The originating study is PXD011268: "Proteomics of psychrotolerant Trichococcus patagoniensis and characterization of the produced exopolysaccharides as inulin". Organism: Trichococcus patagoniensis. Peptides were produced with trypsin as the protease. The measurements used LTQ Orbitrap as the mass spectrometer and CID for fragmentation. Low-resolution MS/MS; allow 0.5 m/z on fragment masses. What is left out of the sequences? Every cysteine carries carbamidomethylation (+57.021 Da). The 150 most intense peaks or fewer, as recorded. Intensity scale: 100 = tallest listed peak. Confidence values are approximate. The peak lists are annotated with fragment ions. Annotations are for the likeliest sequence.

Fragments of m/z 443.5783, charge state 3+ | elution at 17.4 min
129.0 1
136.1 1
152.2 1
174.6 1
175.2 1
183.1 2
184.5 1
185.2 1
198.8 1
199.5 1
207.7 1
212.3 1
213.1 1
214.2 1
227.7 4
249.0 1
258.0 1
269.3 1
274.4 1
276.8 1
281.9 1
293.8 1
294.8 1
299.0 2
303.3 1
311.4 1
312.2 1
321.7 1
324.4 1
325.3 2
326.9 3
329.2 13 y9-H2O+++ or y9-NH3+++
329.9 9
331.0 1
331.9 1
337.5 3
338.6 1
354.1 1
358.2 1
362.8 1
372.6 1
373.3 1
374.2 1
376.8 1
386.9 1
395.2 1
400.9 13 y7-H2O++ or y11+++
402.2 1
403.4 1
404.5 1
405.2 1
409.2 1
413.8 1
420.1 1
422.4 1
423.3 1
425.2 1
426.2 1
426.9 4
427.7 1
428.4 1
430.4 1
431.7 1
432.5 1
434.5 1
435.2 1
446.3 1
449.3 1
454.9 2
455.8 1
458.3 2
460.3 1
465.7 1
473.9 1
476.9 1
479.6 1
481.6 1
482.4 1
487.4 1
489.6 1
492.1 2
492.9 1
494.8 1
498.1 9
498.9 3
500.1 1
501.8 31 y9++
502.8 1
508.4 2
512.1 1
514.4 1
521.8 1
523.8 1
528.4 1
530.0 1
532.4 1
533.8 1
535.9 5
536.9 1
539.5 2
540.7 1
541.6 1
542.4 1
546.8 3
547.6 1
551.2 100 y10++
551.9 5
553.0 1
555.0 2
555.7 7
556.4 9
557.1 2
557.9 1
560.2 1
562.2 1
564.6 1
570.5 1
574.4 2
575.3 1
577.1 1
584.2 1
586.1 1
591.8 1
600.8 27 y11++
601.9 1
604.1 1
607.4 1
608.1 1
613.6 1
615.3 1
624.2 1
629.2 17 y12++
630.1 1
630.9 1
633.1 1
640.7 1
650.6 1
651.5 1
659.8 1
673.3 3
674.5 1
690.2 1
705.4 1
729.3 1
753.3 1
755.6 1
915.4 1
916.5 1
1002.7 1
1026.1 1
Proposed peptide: AGVVSPITDADRK [90%]
Mods: none; Precursor error: +2.6 ppm; Backbone bonds with an ion: 4 of 12; Protein: P-type Ca(2+) transporter (C8U37_10563, A0A2T5IMW7); Residues: 458-470; Organism: Trichococcus patagoniensis; Neutral mass: 1327.713 Da